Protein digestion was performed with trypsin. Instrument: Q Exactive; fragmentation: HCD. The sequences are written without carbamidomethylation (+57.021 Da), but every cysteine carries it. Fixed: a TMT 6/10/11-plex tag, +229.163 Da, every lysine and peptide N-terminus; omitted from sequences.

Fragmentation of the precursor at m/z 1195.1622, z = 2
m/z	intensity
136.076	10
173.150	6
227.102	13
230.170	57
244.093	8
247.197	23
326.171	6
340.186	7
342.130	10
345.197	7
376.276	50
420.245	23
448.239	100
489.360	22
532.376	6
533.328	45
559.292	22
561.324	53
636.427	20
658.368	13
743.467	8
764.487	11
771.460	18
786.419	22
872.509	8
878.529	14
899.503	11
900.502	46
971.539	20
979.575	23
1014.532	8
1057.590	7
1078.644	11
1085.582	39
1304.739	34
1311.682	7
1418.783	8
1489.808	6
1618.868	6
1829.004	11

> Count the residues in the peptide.
Length: 16 residues.

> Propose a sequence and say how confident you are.
1) W(+31.99)LPLEANPEVTNQFLK [highly likely, 90%]

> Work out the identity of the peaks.
int PE 227.102, intact tag 230.170, int PEV 326.171, int PLE 340.186, y1 376.276, a1 420.245, b1 448.239, y2 489.360, a2 533.328, b2 561.324, y3 636.427, a4 743.467, y4 764.487, b4 771.460, a5 872.509, y5 878.529, b5 900.502, b6 971.539, y6 979.575, a7 1057.590, y7 1078.644, b7 1085.582, y9 1304.739, b9 1311.682, y10 1418.783, y11 1489.808, y12 1618.868, y14 1829.004

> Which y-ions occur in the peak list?
y1, y2, y3, y4, y5, y6, y7, y9, y10, y11, y12 and y14.

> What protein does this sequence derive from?
Ubiquitin carboxyl-terminal hydrolase isozyme L3 (Uchl3, Q91Y78), residues 6 to 21.

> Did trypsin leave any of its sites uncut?
No site was missed.